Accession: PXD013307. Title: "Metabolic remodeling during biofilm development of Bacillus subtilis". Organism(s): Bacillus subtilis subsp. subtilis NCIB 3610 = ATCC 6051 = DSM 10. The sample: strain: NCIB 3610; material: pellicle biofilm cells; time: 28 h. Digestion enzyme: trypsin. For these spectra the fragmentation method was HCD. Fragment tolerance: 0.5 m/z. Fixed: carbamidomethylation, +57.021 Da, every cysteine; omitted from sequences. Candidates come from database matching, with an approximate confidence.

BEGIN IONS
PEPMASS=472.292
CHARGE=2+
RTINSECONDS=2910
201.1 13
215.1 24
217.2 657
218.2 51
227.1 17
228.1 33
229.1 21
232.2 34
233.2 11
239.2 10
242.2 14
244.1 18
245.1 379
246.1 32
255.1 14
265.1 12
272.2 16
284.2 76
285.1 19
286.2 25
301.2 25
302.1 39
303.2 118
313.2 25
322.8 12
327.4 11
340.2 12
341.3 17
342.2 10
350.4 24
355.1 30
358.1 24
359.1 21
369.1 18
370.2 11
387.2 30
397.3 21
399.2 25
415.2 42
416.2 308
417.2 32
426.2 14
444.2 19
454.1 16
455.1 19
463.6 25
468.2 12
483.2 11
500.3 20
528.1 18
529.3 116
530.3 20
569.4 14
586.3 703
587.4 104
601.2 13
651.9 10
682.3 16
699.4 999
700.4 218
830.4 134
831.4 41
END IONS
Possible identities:
1. LMLGILAGR	very strong
Intensity explained: 84% | Backbone bonds with an ion: 7 of 8 | Source protein: 3-phosphoshikimate 1-carboxyvinyltransferase (aroA, P20691) | Protein's organism: Bacillus subtilis | Neutral mass: 942.569 Da | Residues whose order the peaks leave open: G8-R9
Peak assignments: 215.1: y2-NH3; 217.2: a2; 232.2: y2; 245.1: b2; 286.2: y3-NH3; 303.2: y3; 358.1: b3; 387.2: a4; 397.3: b4-H2O; 399.2: y4-NH3; 415.2: b4; 416.2: y4; 417.2: y4 iso1; 500.3: a5; 529.3: y5; 530.3: y5 iso1; 586.3: y6; 587.4: y6 iso1; 699.4: y7; 700.4: y7 iso1; 830.4: y8; 831.4: y8 iso1